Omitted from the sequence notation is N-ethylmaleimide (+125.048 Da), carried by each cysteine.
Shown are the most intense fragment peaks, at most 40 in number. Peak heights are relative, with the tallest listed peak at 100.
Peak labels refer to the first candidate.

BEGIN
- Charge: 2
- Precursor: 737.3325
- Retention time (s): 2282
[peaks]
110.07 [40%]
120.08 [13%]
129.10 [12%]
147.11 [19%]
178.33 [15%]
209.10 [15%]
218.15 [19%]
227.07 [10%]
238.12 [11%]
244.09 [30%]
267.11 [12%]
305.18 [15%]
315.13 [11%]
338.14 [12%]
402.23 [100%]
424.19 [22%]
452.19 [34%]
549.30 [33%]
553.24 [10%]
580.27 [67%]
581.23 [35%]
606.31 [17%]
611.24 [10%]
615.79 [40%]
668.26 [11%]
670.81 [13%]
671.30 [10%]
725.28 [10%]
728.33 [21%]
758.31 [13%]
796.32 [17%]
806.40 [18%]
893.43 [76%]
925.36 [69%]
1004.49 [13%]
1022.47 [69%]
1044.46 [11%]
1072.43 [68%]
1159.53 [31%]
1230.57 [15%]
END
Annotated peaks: imm. H (110.07) | imm. F (120.08) | y1-H2O (129.10) | y1 (147.11) | internal AH (209.10) | y2 (218.15) | b2-NH3 (227.07) | b2 (244.09) | internal HE (267.11) | y3 (305.18) | b3 (315.13) | internal AHE (338.14) | y4 (402.23) | a4 (424.19) | b4 (452.19) | y5 (549.30) | a5 (553.24) | y11²⁺ (580.27) | b5 (581.23) | y12²⁺ (615.79) | b6 (668.26) | y13-H2O²⁺ (670.81) | y13-NH3²⁺ (671.30) | b7 (725.28) | p-H2O²⁺ (728.33) | b8 (796.32) | y8 (806.40) | y9 (893.43) | b9 (925.36) | y10 (1022.47) | b10 (1072.43) | y11 (1159.53) | y12 (1230.57)
Possible peptides:
1) DQAHESGAEFPSAK | 99%
Mods: none | Calculated monoisotopic mass: 1472.6532 Da | Mass error: -1.9 ppm | Share of listed intensity explained: 92% | Observed mass: 1472.650 Da | Termini: one end was not made by the enzyme

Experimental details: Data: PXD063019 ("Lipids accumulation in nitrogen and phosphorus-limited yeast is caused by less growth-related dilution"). The study covers Yarrowia lipolytica and Rhodotorula toruloides. Sample conditions: strain: IFO0880; material: cells; method: label-free data-dependent acquisition, Orbitrap Fusion Lumos. Enzymatic digestion was performed using trypsin. How were the ions fragmented? By HCD.